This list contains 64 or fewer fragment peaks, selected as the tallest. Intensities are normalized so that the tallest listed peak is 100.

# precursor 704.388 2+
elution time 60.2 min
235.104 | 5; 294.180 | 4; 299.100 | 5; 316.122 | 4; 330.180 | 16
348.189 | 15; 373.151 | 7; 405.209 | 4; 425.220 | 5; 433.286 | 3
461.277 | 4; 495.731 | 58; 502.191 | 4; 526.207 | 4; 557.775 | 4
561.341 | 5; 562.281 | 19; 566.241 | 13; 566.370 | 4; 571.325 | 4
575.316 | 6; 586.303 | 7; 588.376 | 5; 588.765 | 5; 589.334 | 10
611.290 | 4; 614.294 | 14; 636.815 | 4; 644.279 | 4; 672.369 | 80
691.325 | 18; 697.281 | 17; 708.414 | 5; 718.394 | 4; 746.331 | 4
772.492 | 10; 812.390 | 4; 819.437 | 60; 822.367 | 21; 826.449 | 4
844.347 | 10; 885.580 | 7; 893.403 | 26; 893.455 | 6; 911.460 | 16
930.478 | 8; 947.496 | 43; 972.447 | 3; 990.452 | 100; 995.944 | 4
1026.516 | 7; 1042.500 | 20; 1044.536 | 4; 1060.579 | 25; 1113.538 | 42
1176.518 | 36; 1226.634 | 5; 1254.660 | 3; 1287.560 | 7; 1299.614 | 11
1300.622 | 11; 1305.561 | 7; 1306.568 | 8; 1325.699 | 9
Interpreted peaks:
672.369  y6
819.437  y7
947.496  y8
1060.579  y9
330.180  b3-H2O
348.189  b3
589.334  b5
575.316  y5
561.341  a5
718.394  b6-H2O
571.325  b5-H2O
461.277  b4
405.209  y3
Sequences that fit:
1. FSILQFPGIETR (99%)
Modified residues: none; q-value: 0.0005; Species: Candidatus Lokiarchaeum; Neutral mass: 1406.761 Da

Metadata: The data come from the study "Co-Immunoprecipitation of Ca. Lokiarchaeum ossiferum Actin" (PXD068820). Sample from Candidatus Lokiarchaeum ossiferum. Experimental condition: material: formaldehyde-crosslinked cell lysate; treatment: IgG beads (control); extract: immunoprecipitation, on-bead digest. Peptides were produced with trypsin as the protease. Measurements were performed with timsTOF HT as the instrument.